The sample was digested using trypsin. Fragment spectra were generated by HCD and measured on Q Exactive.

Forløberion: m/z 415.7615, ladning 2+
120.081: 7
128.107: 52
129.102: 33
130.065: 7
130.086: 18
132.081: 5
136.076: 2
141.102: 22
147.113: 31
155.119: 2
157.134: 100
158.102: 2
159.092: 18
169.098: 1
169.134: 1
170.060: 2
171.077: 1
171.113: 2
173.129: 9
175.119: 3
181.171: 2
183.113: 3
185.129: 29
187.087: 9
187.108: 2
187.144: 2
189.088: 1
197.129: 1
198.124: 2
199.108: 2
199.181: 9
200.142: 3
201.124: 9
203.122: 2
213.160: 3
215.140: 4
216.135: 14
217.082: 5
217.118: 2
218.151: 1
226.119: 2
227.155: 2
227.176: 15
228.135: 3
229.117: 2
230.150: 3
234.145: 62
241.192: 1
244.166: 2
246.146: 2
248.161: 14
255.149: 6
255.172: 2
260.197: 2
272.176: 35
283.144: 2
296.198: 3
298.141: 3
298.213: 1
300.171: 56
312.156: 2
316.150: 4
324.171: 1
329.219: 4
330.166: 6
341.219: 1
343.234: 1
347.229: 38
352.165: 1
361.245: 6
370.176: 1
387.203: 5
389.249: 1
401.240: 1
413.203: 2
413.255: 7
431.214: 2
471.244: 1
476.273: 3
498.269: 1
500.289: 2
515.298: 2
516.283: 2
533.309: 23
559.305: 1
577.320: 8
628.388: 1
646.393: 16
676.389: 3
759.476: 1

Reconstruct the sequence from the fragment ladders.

Precursor (2+) at m/z 415.7615: neutral mass 829.508 Da.

Reading from the C-terminal end, the y series starts at water plus a proton (19.018):
y1 147.113: +128.095 = K
y2 234.145: +87.032 = S
y3 347.229: +113.084 = L/I
y4 533.309: +186.080 = W
y5 646.393: +113.084 = L/I
y6 759.476: +113.083 = L/I
Whole peptide (MH+) minus the last y ion: 71.04 = A

b ions: N-terminus first, starting mass one proton (1.007):
b2 185.129: +184.122 = maybe A + L/I; order not shown
b3 298.213: +113.084 = L/I

This spectrum was matched to ALLWLSK, which has a computed mass of 829.506 Da. Telling L from I takes more than these masses.

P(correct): 99%
Assignments: [(129.102, "y_1-H2O"), (130.086, "y_1-NH3"), (147.113, "y_1"), (157.134, "a_2"), (159.092, "imm W"), (173.129, "int LS-CO"), (183.113, "int LS-H2O"), (185.129, "b_2"), (199.181, "int LL-CO"), (201.124, "int LS"), (216.135, "y_2-H2O"), (217.118, "y_2-NH3"), (227.176, "int LL"), (234.145, "y_2"), (272.176, "int LW-CO"), (298.213, "b_3"), (300.171, "int LW"), (329.219, "y_3-H2O"), (347.229, "y_3"), (387.203, "int WLS"), (413.255, "int LLW"), (500.289, "int LWLS"), (515.298, "y_4-H2O"), (516.283, "y_4-NH3"), (533.309, "y_4"), (628.388, "y_5-H2O"), (646.393, "y_5"), (759.476, "y_6")]